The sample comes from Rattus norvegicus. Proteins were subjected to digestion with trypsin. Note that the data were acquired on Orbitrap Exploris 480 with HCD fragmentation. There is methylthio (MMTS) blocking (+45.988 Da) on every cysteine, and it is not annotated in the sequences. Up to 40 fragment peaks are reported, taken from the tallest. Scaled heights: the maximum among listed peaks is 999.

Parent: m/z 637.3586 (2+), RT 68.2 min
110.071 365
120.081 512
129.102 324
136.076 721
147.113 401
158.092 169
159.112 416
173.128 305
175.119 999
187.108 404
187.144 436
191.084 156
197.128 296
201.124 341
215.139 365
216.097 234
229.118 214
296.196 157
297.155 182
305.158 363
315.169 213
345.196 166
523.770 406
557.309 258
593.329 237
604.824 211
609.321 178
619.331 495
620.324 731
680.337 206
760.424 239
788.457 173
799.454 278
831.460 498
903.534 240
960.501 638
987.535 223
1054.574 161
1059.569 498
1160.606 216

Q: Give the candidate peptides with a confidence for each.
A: ITVEADLQGLSK
Estimated probability: 99%

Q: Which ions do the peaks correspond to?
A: {"y1-H2O": 129.102, "y1": 147.113, "a2": 187.144, "b2-H2O": 197.128, "b2": 215.139, "b3-H2O": 296.196, "y7": 760.424, "y8": 831.460, "y9": 960.501, "y10": 1059.569, "y11": 1160.606}